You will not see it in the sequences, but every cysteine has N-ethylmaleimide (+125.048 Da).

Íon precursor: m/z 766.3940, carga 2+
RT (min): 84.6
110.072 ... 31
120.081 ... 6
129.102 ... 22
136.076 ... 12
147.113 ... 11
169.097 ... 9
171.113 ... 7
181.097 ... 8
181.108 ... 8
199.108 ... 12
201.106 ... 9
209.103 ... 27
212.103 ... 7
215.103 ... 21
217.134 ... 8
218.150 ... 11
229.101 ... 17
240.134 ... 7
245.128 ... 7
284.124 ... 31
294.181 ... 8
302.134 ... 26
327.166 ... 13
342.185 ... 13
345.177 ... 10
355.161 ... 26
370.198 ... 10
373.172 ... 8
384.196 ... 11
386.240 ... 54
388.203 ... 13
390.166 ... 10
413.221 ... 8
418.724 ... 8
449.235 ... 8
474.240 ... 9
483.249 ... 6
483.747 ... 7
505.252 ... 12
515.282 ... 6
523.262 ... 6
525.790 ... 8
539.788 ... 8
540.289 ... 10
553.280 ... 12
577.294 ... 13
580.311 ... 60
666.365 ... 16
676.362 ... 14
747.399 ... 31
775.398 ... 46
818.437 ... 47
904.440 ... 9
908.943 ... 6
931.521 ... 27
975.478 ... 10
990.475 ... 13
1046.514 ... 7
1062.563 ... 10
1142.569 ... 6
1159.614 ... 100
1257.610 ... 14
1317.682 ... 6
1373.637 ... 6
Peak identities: 147.113 y1, 449.235 y4, 577.294 y5, 676.362 y6, 747.399 y7, 818.437 y8, 931.521 y9, 1062.563 y10, 1159.614 y11, 580.311 y11²⁺, 1317.682 y13, 215.103 b2, 302.134 b3, 373.172 b4, 129.102 y1-H2O, 284.124 b3-H2O, 355.161 b4-H2O, 345.177 a4, 169.097 int. AP, 171.113 int. AV, 201.106 int. PM-CO, 229.101 int. PM, 342.185 int. PML, 413.221 int. APML
Putative peptide: VDSAPMLAAVQNSTK, 99%
Modified residues: none
Formula: C64H110N18O23S
Calculated monoisotopic mass: 1530.7712 Da
Precursor mass error: +1.5 ppm
Bond coverage: 11 of 14
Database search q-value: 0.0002
Source protein: Protein misato (mst, O01939)
Organism: Drosophila melanogaster
Order not fixed by the main ion series: V1-D2, N12-T14
Another precursor seems to contribute: HAGKEPFPTIYVDTKDPNAAEPYEPAAK (4+, m/z 764.88): 209.103 b2, 218.150 y2, 386.240 y4, 515.282 y5, 523.262 b5, 775.398 y7, 904.440 y8, 975.478 y9, 1046.514 y10, 1257.610 y12

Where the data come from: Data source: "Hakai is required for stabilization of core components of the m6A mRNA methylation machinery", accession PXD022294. Source species: Drosophila melanogaster. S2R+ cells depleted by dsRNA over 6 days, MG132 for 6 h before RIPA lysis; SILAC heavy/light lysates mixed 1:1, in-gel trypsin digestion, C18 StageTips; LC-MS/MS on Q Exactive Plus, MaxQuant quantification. The sample: strain: S2R+; material: cells; silac mix: Hakai knockdown (heavy) vs lacZ control knockdown (light), forward. Digestion enzyme: trypsin. The spectra come from Q Exactive Plus, and fragmentation was by HCD.